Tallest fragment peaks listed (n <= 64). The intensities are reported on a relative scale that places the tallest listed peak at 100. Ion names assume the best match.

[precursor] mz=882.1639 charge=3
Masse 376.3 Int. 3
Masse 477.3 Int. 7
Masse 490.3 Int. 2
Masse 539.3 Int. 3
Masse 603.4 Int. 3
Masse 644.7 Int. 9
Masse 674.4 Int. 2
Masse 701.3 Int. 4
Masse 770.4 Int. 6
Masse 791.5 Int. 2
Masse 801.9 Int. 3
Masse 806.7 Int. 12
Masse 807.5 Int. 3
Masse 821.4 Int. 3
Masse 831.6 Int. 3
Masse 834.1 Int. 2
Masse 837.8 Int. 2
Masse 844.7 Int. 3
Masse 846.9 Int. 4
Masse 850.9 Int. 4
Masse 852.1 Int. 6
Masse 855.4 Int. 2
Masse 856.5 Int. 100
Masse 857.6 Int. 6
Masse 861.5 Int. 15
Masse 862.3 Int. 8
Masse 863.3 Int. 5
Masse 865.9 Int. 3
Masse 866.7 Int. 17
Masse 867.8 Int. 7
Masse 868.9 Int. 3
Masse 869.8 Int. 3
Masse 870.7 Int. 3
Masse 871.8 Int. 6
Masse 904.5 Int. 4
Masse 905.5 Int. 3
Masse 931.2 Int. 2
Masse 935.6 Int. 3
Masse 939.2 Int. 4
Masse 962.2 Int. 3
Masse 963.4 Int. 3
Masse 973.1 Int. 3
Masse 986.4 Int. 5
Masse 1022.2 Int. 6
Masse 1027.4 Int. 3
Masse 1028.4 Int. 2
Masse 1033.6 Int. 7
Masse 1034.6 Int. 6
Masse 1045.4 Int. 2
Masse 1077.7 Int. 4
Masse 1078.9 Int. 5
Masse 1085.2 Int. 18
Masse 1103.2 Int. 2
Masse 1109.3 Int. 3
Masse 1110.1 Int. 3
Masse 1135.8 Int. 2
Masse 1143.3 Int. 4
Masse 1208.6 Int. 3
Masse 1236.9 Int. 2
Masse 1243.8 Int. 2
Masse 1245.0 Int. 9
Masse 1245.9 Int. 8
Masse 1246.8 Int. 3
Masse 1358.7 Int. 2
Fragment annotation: y1 +K[+229.1629] (376.3) | y2 +T (477.3) | y5 +K[+229.1629]QD (1077.7) | y7(2+) +PI (644.7) | y10(2+) +PLN (806.7) | y12(2+) +EE (935.6) | b2 +[+229.1629]-ME (490.3) | b3 +I (603.4) | b4 +A (674.4) | b6 +TE (904.5) | b7 +E (1033.6) | b9 +PL (1243.8) | b6 isotope (905.5) | b7 isotope (1034.6)
Shortlist:
- [+229.1629]-MEIATEEPLNPIK[+229.1629]QDTK[+229.1629] 99%
Monoisotopic mass: 2643.4762 Da | Matched intensity: 17% | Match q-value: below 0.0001 | Observed mass: 2643.470 Da | Order not shown by the fragments: M1-E2, P8-L9, P11-I12, K13-D15

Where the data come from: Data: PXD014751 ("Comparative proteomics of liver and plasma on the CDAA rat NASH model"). Taxonomy: Rattus norvegicus. Experimental condition: strain: Han Wistar (RjHan:WI); time: 12 weeks on diet; diet: CDAA and CSAA animals mixed in one TMT plex. The digesting enzyme was trypsin. Instrument = Orbitrap Fusion Lumos; fragmentation = CID. Fragment m/z values are accurate only to about 0.5.